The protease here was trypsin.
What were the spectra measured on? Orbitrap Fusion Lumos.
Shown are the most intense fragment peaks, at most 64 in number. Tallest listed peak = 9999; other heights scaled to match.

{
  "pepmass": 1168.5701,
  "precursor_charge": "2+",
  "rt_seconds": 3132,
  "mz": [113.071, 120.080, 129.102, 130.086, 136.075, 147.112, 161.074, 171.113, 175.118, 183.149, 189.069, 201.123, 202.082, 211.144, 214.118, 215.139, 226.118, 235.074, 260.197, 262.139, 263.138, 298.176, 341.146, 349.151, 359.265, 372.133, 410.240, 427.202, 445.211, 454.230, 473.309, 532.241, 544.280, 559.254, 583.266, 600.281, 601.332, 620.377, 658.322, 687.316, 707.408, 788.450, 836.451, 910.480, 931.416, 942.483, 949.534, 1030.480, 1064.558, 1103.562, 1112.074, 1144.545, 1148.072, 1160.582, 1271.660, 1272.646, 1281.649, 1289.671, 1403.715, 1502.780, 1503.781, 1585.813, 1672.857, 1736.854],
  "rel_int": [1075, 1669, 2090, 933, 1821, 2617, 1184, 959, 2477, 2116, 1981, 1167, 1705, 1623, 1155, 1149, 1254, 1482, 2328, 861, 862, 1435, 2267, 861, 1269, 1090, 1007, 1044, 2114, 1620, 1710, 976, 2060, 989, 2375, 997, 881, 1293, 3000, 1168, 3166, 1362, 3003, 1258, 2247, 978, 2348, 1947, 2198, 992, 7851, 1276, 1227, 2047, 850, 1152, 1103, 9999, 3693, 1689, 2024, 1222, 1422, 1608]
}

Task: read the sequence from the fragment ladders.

For the precursor at m/z 1168.5701 in charge state 2+, the neutral mass is 2335.126 Da.

y ladder as read from the C-terminus, with water plus a proton (19.018) as the base:
y1 147.112: +128.094 = K
y2 260.197: +113.085 = L/I
y3 359.265: +99.068 = V
y4 473.309: +114.044 = N
y5 620.377: +147.068 = F
y6 707.408: +87.031 = S
y7 836.451: +129.043 = E
y8 949.534: +113.083 = L/I
y9 1064.558: +115.024 = D
y11 1289.671: +225.113 = perhaps P + Q (order unknown)
y12 1403.715: +114.044 = N
y13 1502.780: +99.065 = V
y15 1736.854: +234.074 = perhaps M(+15.99) + S (order unknown)
Gap between the last y ion and the whole peptide (MH+): 599.28 = a stretch that the mass alone does not identify

b series, N-terminal end first, starting from the mass of a proton (1.007):
b2 189.069: +188.062 = perhaps G + M, or S + T (order unknown)
b 600.281: +411.212 = a stretch that the mass alone does not identify
b 687.316: +87.035 = S

Given the precursor mass, the b ion at 687.316 and the y ion at 1502.780 break bonds that are 147.04 apart: M(+15.99)

These steps get as far as [188.062 Da][411.212 Da]SM(+15.99)VN[225.113 Da]DLESFNVLK, leaving the gaps open. Any L could be I.

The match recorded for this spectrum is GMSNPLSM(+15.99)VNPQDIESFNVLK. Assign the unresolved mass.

- GM: calculated 188.062, observed 188.062
- SNPL: calculated 411.212, observed 411.212
- PQ: calculated 225.111, observed 225.113
Whole peptide: calculated 2335.119 Da, measured 2335.126.

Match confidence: 99%
Annotation: 147.112: y1 | 260.197: y2 | 359.265: y3 | 473.309: y4 | 620.377: y5 | 707.408: y6 | 836.451: y7 | 949.534: y8 | 1064.558: y9 | 1289.671: y11 | 1403.715: y12 | 1502.780: y13 | 1736.854: y15 | 189.069: b2 | 600.281: b6 | 687.316: b7 | 129.102: y1-18 | 130.086: y1-17 | 1271.660: y11-18 | 1272.646: y11-17 | 1585.813: y14-64 | 1672.857: y15-64 | 372.133: b4-18 | 161.074: a2 | 183.149: internal PL-28 | 201.123: internal LS | 202.082: internal SN | 211.144: internal PL | 214.118: internal VN | 226.118: internal PQ | 235.074: internal SM(+15.99) | 298.176: internal PLS | 341.146: internal PQD | 349.151: internal SFN | 445.211: internal PLSM(+15.99) | 454.230: internal PQDI | 544.280: internal PLSM(+15.99)V | 658.322: internal PLSM(+15.99)VN | 120.080: immonium F | 1503.781: y13+i